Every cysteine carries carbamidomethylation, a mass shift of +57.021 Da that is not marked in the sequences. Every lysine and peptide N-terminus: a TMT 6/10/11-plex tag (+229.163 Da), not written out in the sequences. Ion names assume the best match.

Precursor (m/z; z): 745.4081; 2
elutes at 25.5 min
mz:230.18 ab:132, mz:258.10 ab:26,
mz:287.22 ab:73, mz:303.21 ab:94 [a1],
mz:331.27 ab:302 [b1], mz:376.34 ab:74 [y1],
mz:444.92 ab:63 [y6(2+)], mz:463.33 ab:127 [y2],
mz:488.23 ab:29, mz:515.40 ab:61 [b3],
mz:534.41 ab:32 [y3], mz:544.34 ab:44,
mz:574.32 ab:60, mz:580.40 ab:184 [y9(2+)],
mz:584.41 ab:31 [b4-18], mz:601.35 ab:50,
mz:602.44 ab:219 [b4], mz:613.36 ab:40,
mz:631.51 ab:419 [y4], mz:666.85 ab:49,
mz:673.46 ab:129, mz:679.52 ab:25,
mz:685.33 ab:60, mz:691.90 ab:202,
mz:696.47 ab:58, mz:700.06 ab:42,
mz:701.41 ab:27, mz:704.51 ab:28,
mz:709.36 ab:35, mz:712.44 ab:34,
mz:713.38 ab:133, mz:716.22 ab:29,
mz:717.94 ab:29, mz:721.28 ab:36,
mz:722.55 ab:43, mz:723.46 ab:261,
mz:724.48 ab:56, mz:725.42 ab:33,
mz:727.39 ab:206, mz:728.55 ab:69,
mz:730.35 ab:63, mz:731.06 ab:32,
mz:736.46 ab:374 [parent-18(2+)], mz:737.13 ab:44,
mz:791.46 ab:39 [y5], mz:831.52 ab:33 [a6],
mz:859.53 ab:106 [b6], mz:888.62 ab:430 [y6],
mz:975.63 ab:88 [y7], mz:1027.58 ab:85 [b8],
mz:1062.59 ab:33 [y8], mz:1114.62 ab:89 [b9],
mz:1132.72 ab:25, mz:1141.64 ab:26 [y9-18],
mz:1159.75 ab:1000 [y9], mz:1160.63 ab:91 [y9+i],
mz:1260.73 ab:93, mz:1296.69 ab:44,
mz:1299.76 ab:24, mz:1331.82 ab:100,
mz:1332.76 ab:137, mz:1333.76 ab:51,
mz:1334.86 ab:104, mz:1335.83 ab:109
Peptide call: TPSSPCPASK
Est. probability: 0.99
Mods: only the fixed ones; Elemental formula: C58[13C]8H110N14[15N]2O20S; Precursor mass error: +0.3 ppm; Intensity explained: 58%; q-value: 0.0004; Source protein: Inner centromere protein (INCENP, Q9NQS7); Species: Homo sapiens; Order not shown by the fragments: none

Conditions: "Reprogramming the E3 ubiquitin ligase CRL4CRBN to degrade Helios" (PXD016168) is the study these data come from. The sample was sourced from Homo sapiens. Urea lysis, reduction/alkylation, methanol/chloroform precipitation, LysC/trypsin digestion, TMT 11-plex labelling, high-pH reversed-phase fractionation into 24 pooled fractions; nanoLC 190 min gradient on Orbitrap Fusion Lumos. Sample details: run type: fraction series; strain: Jurkat; material: cells; health: T-cell acute lymphoblastic leukemia cell line; time: 4 hours; tmt channels: vehicle (DMSO) x3, ALV1 1 µM, ALV2 1 µM; fraction: 13. The peptides result from digestion with trypsin. The instrument in this experiment was Orbitrap Fusion Lumos; ions were fragmented by CID. Fragment tolerance: 0.5 m/z.